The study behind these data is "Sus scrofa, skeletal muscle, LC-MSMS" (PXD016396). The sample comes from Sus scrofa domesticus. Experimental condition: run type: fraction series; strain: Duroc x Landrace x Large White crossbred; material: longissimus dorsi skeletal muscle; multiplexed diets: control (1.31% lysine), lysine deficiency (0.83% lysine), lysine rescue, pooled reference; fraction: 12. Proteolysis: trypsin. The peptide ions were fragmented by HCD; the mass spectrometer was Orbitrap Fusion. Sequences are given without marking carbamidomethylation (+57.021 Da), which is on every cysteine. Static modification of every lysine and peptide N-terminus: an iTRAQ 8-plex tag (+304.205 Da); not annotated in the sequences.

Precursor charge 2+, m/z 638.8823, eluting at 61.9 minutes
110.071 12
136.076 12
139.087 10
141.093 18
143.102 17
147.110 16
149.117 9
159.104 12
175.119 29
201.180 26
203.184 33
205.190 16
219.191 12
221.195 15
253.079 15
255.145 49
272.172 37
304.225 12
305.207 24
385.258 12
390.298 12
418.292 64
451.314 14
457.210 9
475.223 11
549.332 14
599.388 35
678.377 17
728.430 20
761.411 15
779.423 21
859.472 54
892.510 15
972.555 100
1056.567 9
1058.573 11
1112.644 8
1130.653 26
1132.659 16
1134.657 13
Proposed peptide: LMETLLPR (prob. 99%)
Monoisotopic mass: 1275.7527 Da
Error: -2.1 ppm
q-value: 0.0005
Precursor neutral mass: 1275.750 Da
Fragment assignments: b_1 418.292 | y_7 859.472 | y_2-17 255.145 | y_2 272.172 | y_5 599.388 | y_1 175.119 | b_4 779.423 | y_6 728.430 | b_3 678.377 | b_5 892.510 | b_4-18 761.411 | b_2 549.332 | a_1 390.298 | y_3 385.258 | internal METL 475.223